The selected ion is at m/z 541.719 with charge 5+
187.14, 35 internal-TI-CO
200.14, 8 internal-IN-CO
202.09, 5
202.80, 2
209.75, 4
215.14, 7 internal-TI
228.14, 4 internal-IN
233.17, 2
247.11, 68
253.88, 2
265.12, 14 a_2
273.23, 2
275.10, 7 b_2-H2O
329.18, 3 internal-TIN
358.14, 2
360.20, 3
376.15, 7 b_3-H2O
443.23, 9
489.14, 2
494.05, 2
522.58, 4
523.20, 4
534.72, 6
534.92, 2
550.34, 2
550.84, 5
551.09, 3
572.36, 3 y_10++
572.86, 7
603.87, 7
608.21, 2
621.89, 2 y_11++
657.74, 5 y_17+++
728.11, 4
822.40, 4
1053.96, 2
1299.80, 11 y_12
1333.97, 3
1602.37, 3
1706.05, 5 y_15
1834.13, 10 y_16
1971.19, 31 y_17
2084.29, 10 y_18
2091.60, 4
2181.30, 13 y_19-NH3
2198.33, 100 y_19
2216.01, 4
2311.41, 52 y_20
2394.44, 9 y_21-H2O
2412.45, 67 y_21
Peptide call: EYTINIHKRIHGVGFKKRAPRAL, 90%
Modified residues: none | Theoretical neutral mass: 2703.5561 Da | Cleavages seen: 10 of 22 | Protein's organism: Homo sapiens | Measured neutral mass: 2703.559 Da | Residues whose order the peaks leave open: E1-Y2, R9-H11, G14-L23

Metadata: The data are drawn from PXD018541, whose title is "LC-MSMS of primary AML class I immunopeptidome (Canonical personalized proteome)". The analysed material came from Homo sapiens. The study sought tumor-specific antigens for an anti-leukemia vaccine by deep profiling of MHC class I-presented peptides from primary acute myeloid leukemia samples of 19 patients. Immunopeptidomes were searched against personalized canonical proteomes derived from each patient's RNA sequencing. One patient sample was expanded as a xenograft tumor in immunodeficient mice. Experimental condition: material: leukemic blasts; clinical group: acute myeloid leukemia; extract: MHC class I peptides. No protease step here; the peptides were measured undigested. Measured on Q Exactive HF.